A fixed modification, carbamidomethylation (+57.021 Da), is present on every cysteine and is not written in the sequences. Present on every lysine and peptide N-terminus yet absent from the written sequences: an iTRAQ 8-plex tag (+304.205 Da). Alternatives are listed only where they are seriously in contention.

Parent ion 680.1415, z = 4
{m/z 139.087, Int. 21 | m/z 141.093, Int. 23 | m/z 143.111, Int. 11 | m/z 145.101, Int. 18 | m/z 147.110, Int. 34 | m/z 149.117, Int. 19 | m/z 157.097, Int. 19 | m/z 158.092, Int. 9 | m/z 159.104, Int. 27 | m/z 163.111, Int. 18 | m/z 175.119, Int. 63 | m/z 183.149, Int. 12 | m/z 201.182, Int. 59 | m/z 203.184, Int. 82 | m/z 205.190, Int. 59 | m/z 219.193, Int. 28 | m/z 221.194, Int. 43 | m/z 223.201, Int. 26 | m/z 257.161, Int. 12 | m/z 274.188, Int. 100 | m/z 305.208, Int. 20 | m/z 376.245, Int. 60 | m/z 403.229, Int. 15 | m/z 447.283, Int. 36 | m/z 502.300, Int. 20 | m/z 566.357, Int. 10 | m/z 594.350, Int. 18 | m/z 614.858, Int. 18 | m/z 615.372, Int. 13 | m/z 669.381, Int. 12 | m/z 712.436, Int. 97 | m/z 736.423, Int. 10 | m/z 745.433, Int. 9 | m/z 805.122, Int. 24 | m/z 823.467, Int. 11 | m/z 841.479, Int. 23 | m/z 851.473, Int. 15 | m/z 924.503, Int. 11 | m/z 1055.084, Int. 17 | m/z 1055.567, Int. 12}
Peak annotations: [(158.09, "y1-NH3"), (175.12, "y1"), (257.16, "y2-NH3"), (274.19, "y2"), (376.25, "b1"), (403.23, "y3"), (447.28, "b2"), (502.30, "y4"), (566.36, "a3"), (594.35, "b3"), (614.86, "b6++"), (615.37, "y5"), (669.38, "b10+++"), (712.44, "y6"), (736.42, "y10-H2O++"), (745.43, "y10++"), (823.47, "y7-H2O"), (841.48, "y7")]
Leading candidate: AAFSKDESKEPIVEVR
Confidence in the match: very strong, 99%
Modifications: only the fixed ones | Elemental formula: C100[13C]21H201N30[15N]3O36 | Intensity explained: 47% | Precursor neutral mass: 2716.537 Da

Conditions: Sample source (organism): Capra hircus. The peptides come from proteins digested with trypsin. Data acquired on Q Exactive HF.